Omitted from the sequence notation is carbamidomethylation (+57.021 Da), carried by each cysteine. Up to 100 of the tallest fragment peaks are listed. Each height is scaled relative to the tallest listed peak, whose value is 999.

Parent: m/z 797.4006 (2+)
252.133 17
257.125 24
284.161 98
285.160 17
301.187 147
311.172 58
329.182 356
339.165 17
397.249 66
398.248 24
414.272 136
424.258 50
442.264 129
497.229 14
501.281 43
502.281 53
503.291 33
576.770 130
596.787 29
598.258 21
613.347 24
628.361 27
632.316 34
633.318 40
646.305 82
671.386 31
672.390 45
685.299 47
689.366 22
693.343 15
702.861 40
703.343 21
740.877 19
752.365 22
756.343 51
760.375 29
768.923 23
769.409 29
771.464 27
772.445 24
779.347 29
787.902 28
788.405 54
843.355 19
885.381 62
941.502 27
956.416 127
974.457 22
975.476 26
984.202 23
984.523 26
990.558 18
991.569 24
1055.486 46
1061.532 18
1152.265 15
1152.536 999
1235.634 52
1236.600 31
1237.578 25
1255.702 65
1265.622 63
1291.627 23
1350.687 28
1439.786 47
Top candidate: SGALLPVAEASCQYK
Assignment confidence: 0.99
Formula: C69H112N18O23S
Calculated mass: 1592.7868 Da
Precursor mass error: -0.1 ppm
Intensity explained: 62%
Bond coverage: 7 of 14
Observed mass: 1592.787 Da
Order not fixed by the main ion series: S1-L4, S11-K15
Identified fragments:
  1152.536 y(10)
  329.182 b(4)
  301.187 a(4)
  414.272 a(5)
  576.770 y(10)++
  442.264 b(5)
  956.416 y(8)
  1265.622 y(11)
  885.381 y(7)
  311.172 b(4)-H2O
  788.405 prec-H2O++
  756.343 y(6)
  424.258 b(5)-H2O
  685.299 y(5)
  1055.486 y(9)
  633.318 y(11)++

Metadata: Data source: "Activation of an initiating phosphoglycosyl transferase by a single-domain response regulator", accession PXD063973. Origin (species): Myxococcus xanthus DK 1622. Sample details: strain: DK1622 background; material: cells. For digestion, trypsin was used. The instrument in this experiment was Orbitrap Exploris 480; ions were fragmented by HCD.